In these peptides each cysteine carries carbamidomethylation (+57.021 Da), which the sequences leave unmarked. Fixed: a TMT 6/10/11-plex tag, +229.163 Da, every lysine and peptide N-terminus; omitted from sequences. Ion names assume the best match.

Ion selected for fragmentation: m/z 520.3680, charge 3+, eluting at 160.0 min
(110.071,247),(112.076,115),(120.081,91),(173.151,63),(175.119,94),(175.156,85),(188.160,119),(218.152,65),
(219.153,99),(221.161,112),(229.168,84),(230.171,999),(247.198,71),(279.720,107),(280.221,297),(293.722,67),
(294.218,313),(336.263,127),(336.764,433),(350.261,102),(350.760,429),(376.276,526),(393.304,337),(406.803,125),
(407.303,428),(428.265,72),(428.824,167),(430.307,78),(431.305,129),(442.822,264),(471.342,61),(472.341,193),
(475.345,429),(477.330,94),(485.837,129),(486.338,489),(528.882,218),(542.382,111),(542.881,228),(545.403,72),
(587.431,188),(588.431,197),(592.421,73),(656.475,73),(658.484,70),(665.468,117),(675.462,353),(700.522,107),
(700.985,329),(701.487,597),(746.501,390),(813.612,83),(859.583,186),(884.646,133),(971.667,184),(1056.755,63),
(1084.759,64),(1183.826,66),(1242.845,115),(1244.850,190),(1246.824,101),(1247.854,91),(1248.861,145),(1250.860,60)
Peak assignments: [(376.276, "y1"), (475.345, "y2"), (588.431, "y3"), (675.462, "y4"), (746.501, "y5"), (859.583, "y6"), (587.431, "b1"), (294.218, "b1(2+)"), (700.522, "b2"), (350.760, "b2(2+)"), (407.303, "b3(2+)"), (884.646, "b4"), (442.822, "b4(2+)"), (971.667, "b5"), (486.338, "b5(2+)"), (1084.759, "b6"), (542.881, "b6(2+)"), (1183.826, "b7"), (592.421, "b7(2+)"), (477.330, "b5-18(2+)"), (1056.755, "a6"), (230.171, "whole tag")]
Best match: KLLASLVK - 99%
Backbone bonds with an ion: 7 of 7
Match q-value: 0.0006
From protein: Transcription intermediary factor 1-beta (Trim28, Q62318)
Taxon: Mus musculus
Precursor neutral mass: 1558.082 Da

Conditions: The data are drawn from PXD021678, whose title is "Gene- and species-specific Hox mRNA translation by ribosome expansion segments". Species of origin: Mus musculus. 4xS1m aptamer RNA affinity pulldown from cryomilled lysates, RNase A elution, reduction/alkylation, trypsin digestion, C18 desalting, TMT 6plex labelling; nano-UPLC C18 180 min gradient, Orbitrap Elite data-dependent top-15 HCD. Conditions of this sample: strain: C3H/10T1/2; material: cell lysate; extract: 4xS1m aptamer RNA pulldown, RNase A eluate. The digest was prepared with trypsin. Instrument: LTQ Orbitrap Elite; fragmentation: HCD.